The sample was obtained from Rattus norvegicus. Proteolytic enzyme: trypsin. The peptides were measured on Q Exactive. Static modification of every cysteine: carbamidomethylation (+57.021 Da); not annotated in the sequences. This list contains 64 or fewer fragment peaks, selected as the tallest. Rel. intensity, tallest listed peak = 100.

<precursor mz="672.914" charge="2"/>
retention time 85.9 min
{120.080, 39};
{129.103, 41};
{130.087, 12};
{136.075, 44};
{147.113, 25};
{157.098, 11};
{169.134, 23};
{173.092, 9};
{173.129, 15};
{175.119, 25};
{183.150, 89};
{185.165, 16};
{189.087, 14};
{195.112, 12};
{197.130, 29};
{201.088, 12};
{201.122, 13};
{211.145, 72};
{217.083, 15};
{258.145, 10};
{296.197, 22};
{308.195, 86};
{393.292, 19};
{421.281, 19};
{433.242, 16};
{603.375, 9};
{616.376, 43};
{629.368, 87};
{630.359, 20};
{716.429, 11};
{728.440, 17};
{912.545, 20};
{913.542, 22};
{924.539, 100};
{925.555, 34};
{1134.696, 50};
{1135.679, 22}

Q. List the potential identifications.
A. LPPIPVVPVSAQK
Probability correct: 99%

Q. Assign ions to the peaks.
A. 129.103: y1-18, 130.087: y1-17, 147.113: y1, 169.134: int PV-28, 183.150: a2, 195.112: int PP, 197.130: int PV, 211.145: b2, 258.145: y2-17, 296.197: int PVV, 308.195: b3, 421.281: b4, 433.242: y4, 616.376: y12^2, 629.368: y6, 728.440: y7, 924.539: y9, 1134.696: y11

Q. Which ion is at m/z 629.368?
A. What appears at m/z 629.368 is y6, namely the last 6 residues (PVSAQK), charge 1+.

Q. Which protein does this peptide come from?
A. Mitochondrial import receptor subunit TOM34 (Tomm34, Q3KRD5), residues 144 to 156.

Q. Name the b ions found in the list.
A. b2, b3 and b4.